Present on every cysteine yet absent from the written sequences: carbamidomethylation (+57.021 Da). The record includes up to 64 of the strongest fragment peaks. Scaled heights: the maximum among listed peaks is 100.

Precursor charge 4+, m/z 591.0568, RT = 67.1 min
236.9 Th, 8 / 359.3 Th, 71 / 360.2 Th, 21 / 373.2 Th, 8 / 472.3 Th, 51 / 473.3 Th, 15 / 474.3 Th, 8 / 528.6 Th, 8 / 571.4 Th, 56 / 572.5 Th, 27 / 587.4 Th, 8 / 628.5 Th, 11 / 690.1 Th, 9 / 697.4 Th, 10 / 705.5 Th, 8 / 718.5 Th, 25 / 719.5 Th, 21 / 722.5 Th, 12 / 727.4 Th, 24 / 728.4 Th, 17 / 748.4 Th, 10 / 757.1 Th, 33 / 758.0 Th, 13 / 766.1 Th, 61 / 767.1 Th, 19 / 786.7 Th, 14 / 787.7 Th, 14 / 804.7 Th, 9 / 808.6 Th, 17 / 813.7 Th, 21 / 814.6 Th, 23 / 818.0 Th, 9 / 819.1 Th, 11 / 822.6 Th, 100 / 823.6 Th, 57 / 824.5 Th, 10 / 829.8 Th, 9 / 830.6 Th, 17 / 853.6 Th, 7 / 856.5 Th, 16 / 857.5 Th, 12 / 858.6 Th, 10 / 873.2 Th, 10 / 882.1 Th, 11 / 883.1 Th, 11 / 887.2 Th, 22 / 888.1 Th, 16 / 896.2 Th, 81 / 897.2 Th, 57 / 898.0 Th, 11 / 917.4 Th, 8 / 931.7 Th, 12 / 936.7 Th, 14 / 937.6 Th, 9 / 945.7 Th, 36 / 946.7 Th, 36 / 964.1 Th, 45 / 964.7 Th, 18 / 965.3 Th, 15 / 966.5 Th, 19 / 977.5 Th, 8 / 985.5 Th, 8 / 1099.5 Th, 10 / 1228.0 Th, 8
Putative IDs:
1) SREPTGVEENKTDSLFVLPSR, 0.99
Chemical formula: C101H165N29O36
Calculated monoisotopic mass: 2360.1972 Da
Error: +0.4 ppm
From protein: E3 ubiquitin-protein ligase RBBP6 (RBBP6, Q7Z6E9)
Protein positions: 960-980
Protein's organism: Homo sapiens
Order not fixed by the main ion series: S1-E3, T5-G6, K11-D13, P19-R21
Matched peaks: {"y3": 359.3, "y4": 472.3, "y4(2+)": 236.9, "y5": 571.4, "y6": 718.5, "y14(2+)": 818.0, "y17(2+)": 946.7, "b3": 373.2, "b6": 628.5, "b7": 727.4, "b8": 856.5, "b9": 985.5, "b10": 1099.5, "b13(2+)": 722.5, "b14(2+)": 766.1, "b15(2+)": 822.6, "b17(2+)": 945.7, "y7-NH3": 814.6, "b14-H2O(2+)": 757.1, "b17-H2O(2+)": 936.7, "b16-H2O(2+) or y16-H2O(2+)": 887.2, "y16(2+) or b16(2+)": 896.2, "y3 M+1": 360.2, "y4 M+1": 473.3, "y5 M+1": 572.5}

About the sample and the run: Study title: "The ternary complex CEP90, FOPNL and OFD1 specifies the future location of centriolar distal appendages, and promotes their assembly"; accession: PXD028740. Species: Homo sapiens. Sample conditions: strain: HEK293 Flp-In T-REx; material: centrosome-nucleus complexes; extract: streptavidin pull-down (BioID). The enzyme used for digestion was trypsin. The spectra come from Orbitrap Fusion, and fragmentation was by CID. Fragment masses are of low resolution, good to about 0.5 m/z.